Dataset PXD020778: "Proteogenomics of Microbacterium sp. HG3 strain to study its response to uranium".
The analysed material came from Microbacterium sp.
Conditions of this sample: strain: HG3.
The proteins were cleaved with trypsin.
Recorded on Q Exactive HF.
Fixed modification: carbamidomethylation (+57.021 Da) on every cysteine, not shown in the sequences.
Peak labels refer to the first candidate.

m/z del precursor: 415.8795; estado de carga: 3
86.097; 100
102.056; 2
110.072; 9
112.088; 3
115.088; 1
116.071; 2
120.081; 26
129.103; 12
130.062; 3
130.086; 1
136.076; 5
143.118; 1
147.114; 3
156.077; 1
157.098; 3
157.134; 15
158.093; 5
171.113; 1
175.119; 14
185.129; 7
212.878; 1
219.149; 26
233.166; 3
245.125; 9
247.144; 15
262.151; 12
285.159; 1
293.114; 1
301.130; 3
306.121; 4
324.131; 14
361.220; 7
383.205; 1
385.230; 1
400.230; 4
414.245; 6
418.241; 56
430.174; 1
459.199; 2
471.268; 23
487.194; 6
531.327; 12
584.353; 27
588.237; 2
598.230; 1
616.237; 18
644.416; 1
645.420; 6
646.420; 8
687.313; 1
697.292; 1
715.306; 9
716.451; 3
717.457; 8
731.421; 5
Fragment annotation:
y1 +R: 175.119
y2 +S: 262.151
y3 +V: 361.220
y4 +G: 418.241
y5 +L: 531.327
b3 +ADH: 324.131
b4 +Y: 487.194
b5 +E: 616.237
b6 +V: 715.306
y1-17: 158.093
y2-17: 245.125
y4-18: 400.230
b3-18: 306.121
b5-18: 598.230
b6-18: 697.292
a4: 459.199
a6: 687.313
internal GV-28: 129.103
internal LG-28: 143.118
internal GV: 157.098
internal LG: 171.113
internal YE: 293.114
internal HY: 301.130
internal HYE: 430.174
Imm-L/I: 86.097
Imm-E: 102.056
Imm-H: 110.072
Imm-R-17: 112.088
Imm-Y: 136.076
Possible identities:
#1 ADHYEVLGVSR (0.99)
Molecular formula: C54H84N16O18 | Calculated monoisotopic mass: 1244.6149 Da | Share of listed intensity explained: 62% | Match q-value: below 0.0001 | Order not fixed by the main ion series: A1-H3